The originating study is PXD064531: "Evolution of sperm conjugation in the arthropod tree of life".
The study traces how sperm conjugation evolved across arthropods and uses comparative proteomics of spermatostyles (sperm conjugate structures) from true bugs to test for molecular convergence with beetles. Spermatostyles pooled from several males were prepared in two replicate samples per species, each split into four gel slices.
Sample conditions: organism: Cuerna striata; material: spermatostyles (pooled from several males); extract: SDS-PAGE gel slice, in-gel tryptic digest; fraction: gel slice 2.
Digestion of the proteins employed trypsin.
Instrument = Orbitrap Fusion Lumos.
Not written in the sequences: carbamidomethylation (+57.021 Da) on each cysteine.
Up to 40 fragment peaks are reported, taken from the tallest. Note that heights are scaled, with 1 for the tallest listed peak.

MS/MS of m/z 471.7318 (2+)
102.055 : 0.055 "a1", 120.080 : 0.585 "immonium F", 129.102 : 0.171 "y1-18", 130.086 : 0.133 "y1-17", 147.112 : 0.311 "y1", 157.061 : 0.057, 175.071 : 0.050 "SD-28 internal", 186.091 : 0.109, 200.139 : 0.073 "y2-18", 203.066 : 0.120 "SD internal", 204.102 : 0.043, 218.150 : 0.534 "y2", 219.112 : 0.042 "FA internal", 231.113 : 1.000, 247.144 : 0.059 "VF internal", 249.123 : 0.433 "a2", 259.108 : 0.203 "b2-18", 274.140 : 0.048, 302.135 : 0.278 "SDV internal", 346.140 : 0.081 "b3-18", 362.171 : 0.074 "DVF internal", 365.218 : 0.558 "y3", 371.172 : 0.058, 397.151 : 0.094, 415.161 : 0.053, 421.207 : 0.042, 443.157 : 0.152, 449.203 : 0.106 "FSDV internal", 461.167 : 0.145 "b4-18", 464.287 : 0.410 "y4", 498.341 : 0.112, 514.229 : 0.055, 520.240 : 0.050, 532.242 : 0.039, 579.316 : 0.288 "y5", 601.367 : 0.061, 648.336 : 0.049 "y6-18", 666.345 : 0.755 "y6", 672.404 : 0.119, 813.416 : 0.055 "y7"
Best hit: EFSDVFAK
Match confidence: 99%
Modifications: none; Formula: C44H63N9O14; Theoretical neutral mass: 941.4494 Da; Intensity explained: 73%; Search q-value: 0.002; Protein match: Uncharacterized protein (g.23426, A0A1B6EKV8); Order not fixed by the main ion series: none